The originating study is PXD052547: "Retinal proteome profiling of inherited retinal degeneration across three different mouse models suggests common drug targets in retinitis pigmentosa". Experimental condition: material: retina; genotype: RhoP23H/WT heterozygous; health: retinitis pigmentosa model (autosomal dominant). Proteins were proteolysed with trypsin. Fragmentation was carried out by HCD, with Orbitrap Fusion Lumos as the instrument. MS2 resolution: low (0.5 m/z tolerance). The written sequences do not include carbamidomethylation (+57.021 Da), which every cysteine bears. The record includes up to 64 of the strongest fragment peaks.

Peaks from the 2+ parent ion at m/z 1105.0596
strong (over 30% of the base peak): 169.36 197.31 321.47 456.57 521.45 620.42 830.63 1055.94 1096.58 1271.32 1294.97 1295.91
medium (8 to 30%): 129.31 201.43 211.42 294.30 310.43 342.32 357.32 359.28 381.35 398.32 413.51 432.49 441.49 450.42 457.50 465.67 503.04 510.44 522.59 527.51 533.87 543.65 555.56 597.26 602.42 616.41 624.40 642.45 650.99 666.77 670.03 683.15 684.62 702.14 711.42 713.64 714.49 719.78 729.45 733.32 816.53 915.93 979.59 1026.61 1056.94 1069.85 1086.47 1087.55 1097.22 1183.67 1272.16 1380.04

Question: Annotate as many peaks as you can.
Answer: 521.45 is y5+, 830.63 is y8+, 1055.94 is y21++, 169.36 is a2+, 197.31 is b2+, 1294.97 is y13+, 321.47 is y3+, 1295.91 is y13+ isotope, 620.42 is y6+, 450.42 is y4+, 1183.67 is b12+, 527.51 is a5+, 555.56 is b5+, 642.45 is b6+, 522.59 is y5+ isotope, 441.49 is b4+, 413.51 is a4+, 729.45 is b7+, 294.30 is b3+, 1026.61 is y10+, 711.42 is b7-H2O+, 129.31 is y1-H2O+, 624.40 is b6-H2O+

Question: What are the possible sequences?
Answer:
  VPPFNSSGEPGNPVPLVAESSK (confidence 0.99)

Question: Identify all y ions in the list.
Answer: y3, y4, y5, y6, y8, y10, y13 and y21.

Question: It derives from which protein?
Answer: Soluble lamin-associated protein of 75 kDa (Fam169a, Q5XG69), residues 456 to 477.

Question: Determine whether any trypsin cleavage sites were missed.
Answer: Zero.